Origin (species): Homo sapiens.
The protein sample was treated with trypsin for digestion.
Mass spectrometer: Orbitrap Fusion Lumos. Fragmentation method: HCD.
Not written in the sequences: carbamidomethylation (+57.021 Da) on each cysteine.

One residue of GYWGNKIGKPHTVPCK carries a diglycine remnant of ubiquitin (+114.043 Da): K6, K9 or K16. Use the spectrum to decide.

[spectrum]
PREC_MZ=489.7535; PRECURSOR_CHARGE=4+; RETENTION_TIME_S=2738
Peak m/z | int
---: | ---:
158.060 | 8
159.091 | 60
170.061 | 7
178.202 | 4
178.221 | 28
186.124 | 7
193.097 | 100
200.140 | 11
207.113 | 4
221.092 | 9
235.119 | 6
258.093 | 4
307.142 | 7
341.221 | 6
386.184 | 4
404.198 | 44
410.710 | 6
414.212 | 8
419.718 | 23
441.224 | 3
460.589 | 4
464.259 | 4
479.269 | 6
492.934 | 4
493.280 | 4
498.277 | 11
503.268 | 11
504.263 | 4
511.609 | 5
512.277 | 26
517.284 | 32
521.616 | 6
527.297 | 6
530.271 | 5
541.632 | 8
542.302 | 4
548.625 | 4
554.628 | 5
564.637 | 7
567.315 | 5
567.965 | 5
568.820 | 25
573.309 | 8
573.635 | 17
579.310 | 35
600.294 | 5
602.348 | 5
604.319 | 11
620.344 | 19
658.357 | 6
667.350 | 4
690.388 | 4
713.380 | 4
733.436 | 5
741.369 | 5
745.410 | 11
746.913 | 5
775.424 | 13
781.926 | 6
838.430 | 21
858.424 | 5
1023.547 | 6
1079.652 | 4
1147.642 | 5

It sits on K6: GYWGNK[GG]IGKPHTVPCK. Looking at y9++ at 512.277, y10++ at 568.820 and y9+ at 1023.547, the match is with K6, not with K9. It is K6, and not K16, that fits y3+ at 404.198, y9++ at 512.277 and y10++ at 568.820.

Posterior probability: 0.99
Fragment assignments: 159.091 [Imm-W], 186.124 [internal-GK], 193.097 [a2+], 221.092 [b2+], 235.119 [internal-PH], 258.093 [internal-PC], 307.142 [y2+], 404.198 [y3+], 410.710 [y7-H2O++], 414.212 [internal-GNK[GG]], 419.718 [y7++], 498.277 [y12+++], 503.268 [y4+], 512.277 [y9++], 517.284 [y13+++], 527.297 [internal-GNK[GG]I], 568.820 [y10++], 579.310 [y14+++], 600.294 [internal-WGNK[GG]], 604.319 [y5+], 741.369 [y6+], 746.913 [y12++], 775.424 [y13++], 838.430 [y7+], 1023.547 [y9+]